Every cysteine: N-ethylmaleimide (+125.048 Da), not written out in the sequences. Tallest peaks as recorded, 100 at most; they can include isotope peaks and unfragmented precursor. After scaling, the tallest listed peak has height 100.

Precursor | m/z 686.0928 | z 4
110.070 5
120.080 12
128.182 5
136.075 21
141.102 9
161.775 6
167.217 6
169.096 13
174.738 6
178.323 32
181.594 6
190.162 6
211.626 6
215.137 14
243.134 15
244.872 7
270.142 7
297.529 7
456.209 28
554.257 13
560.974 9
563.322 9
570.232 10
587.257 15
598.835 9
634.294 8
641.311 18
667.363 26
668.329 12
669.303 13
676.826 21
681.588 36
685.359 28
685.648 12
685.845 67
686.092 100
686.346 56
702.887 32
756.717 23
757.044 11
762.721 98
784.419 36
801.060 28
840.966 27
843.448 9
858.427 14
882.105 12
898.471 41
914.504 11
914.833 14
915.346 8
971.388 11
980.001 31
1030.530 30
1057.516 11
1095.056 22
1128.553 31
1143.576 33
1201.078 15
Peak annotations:
- y9++, 563.322
- y10++ +A, 598.835
- y11++ +H, 667.363
- y12++ +A, 702.887
- y13++ +Y, 784.419
- y14++ +L, 840.966
- y14+++, 560.974
- y15++ +D, 898.471
- y16++ +Y, 980.001
- y17++ +T, 1030.530
- y18++ +E, 1095.056
- y19++ +P, 1143.576
- y19+++, 762.721
- y20++ +D, 1201.078
- y20+++, 801.060
- y22+++ +TA, 858.427
- y23+++ +A, 882.105
- b2+ +PA, 169.096
- b3+ +T, 270.142
- b5+ +AD, 456.209
- b17+++, 634.294
- a2+, 141.102
- precursor-H2O++++, 681.588
- precursor++++, 686.092
- internal EL-CO, 215.137
- internal EL, 243.134
- imm H, 110.070
- imm Y, 136.075
- precursor++++ 13C, 686.346
Suggested sequence: PATADPETYDLYAHAQREPVELVR, very high
Cleavages seen: 16 of 23
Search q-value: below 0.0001
Termini: one end was not made by the enzyme
Order taken from the database: Q16-R17, E18-R24

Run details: Species in the dataset: Yarrowia lipolytica and Rhodotorula toruloides. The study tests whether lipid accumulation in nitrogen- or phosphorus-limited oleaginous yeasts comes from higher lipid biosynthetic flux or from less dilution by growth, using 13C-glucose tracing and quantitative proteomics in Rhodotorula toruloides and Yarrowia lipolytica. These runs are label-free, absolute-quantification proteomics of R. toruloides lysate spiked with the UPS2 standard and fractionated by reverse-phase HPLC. Sample details: strain: IFO0880; material: cells; method: label-free data-dependent acquisition, Orbitrap Fusion Lumos. Cleaved with trypsin. Fragment ions were generated by HCD.